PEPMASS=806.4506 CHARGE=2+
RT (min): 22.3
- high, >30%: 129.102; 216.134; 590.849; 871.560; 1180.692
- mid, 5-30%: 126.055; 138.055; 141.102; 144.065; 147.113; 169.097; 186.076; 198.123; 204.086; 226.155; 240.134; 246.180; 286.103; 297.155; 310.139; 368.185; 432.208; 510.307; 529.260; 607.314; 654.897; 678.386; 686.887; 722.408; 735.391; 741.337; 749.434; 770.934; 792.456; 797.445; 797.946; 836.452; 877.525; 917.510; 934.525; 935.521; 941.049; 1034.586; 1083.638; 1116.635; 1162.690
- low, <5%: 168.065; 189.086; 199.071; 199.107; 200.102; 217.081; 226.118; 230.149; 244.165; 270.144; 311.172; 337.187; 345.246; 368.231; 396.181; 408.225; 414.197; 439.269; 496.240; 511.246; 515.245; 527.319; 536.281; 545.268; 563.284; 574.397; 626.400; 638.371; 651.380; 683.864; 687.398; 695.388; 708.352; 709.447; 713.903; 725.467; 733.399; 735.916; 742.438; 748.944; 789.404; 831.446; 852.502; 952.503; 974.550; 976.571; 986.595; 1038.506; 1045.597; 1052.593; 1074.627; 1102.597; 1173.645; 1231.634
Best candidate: DTSKPPDPTVTKVVK [99%]
Molecular formula: C71H122N18O24; Calculated mass: 1610.8879 Da; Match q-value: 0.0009; From protein: non-specific serine/threonine protein kinase (LOC103522428, A0A3Q0JBI3); Position in protein: 372-386; Species: Diaphorina citri; Order taken from the database: P8-V10, T11-K12
Annotation: y1-H2O = 129.102, y1 = 147.113, a2 = 189.086, b2-H2O = 199.071, b2 = 217.081, y2 = 246.180, b3-H2O = 286.103, internal PPD = 310.139, y3 = 345.246, b4-H2O = 414.197, b4 = 432.208, b5-H2O = 511.246, internal PTVTK = 527.319, b5 = 529.260, y5 = 574.397, y11++ = 590.849, y12++ = 654.897, b13++ = 683.864, b14++ = 733.399, b7 = 741.337, y14++ = 748.944, precursor-H2O++ = 797.445, precursor-H2O++ isotope = 797.946, y8 = 871.560, y9 = 986.595, b10 = 1038.506, y10 = 1083.638, y11-H2O = 1162.690, y11 = 1180.692

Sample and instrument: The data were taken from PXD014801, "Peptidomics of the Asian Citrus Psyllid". Organism: Diaphorina citri. Digestion protocol: none (no protease). Mass spectrometer: Orbitrap Fusion Lumos.